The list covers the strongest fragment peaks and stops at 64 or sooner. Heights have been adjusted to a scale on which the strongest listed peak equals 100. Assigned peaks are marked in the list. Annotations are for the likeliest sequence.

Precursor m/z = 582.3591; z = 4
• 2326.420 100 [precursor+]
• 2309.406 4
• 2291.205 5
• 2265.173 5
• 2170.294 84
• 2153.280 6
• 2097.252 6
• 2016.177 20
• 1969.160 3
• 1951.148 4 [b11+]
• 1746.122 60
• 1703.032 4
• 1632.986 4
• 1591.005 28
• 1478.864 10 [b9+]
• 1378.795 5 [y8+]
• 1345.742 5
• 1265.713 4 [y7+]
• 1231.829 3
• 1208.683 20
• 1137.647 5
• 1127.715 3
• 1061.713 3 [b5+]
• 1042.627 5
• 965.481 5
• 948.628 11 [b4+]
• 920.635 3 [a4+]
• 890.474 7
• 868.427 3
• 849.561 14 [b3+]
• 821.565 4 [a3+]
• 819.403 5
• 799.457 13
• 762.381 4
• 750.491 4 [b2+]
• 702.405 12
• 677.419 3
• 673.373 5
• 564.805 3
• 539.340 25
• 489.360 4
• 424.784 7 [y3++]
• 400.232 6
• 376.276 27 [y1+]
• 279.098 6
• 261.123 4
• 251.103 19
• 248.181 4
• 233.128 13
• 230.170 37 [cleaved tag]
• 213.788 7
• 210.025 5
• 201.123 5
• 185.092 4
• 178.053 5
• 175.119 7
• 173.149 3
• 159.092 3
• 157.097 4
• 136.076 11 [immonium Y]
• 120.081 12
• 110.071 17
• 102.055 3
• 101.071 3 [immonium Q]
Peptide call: [+229.1629]-YK[+229.1629]VVLSSQDK[+229.1629]DK[+229.1629] (probable)
Calculated mass: 2325.4079 Da | Error: -0.3 ppm | Intensity explained: 34% | Order taken from the database: Y1-K2, S6-D9, K10-D11

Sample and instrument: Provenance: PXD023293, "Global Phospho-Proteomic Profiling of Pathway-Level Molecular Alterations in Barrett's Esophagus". Biological source: Homo sapiens. The proteins underwent trypsin digestion. Tandem mass spectra were obtained on Q Exactive HF-X. Processing: isotope clusters collapsed and converted to charge 1; other peaks left as measured.